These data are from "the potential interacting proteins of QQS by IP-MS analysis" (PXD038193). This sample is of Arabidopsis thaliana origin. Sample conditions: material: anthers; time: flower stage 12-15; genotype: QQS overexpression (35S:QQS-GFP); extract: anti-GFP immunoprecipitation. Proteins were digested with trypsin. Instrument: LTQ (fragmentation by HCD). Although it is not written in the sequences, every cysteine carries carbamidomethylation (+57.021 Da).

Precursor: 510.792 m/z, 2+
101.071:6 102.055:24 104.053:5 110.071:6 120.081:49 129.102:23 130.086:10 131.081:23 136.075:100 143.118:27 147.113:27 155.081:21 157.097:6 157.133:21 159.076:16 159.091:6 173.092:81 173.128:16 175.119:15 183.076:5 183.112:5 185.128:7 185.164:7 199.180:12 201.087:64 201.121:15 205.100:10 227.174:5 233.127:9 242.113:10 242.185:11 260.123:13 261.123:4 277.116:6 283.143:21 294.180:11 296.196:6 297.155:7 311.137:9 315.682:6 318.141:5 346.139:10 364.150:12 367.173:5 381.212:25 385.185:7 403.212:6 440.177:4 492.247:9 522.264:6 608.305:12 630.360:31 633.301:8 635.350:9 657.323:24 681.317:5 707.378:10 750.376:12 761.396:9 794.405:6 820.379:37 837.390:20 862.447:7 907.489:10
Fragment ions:
y1	147.113
y5	608.305
y6	707.378
y8	907.489
b2	201.121
y1-H2O	129.102
y1-NH3	130.086
b2-H2O	183.112
b3-H2O	296.196
a2	173.128
immonium Q	101.071
immonium M	104.053
Proposed peptide: LSLVTQMTK (prob. 0.90)
PTMs: none; Chemical formula: C44H81N11O14S; Calculated mass: 1019.5685 Da; Bond coverage: 5 of 8; Order not fixed by the main ion series: T5-T8
Likely co-fragmented peptide: AEYFESFK (2+, m/z 510.74): b2 201.087, y2 294.180, b3 364.150, y3 381.212, y5 657.323, y6 820.379